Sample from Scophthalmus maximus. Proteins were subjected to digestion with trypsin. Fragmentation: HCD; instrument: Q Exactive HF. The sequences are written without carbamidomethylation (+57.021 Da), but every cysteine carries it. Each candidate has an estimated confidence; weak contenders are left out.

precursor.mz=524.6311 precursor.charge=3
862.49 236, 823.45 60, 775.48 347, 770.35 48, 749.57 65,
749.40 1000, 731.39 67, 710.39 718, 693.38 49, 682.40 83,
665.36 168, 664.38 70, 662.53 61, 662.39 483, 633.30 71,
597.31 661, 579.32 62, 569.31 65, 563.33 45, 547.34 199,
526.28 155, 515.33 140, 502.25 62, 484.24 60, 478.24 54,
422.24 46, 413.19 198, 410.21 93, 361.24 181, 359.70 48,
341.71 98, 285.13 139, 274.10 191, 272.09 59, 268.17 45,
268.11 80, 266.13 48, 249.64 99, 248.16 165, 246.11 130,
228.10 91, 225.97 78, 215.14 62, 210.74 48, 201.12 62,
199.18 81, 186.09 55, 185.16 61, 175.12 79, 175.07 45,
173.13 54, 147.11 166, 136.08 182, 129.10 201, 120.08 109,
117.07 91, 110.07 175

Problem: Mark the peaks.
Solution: 110.07 is immonium H; 120.08 is immonium F; 129.10 is y1-H2O; 147.11 is y1; 173.13 is internal-LS-CO; 201.12 is internal-LS; 215.14 is internal-LT; 248.16 is y2; 266.13 is internal-HQ; 285.13 is b2; 361.24 is y3; 413.19 is b3; 526.28 is b4; 547.34 is y5; 597.31 is b5; 693.38 is b6-NH3; 710.39 is b6; 731.39 is y7-H2O; 749.40 is y7; 862.49 is y8

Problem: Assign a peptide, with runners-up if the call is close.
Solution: FHQLALLSDSVLTK
Reliability: secure, 99%

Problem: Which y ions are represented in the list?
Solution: y1, y2, y3, y5, y7 and y8.

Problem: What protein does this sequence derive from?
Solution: Aminopeptidase (erap1b, A0A8D3A9D9), residues 118 to 131; it is shared, with other genes numbering 2.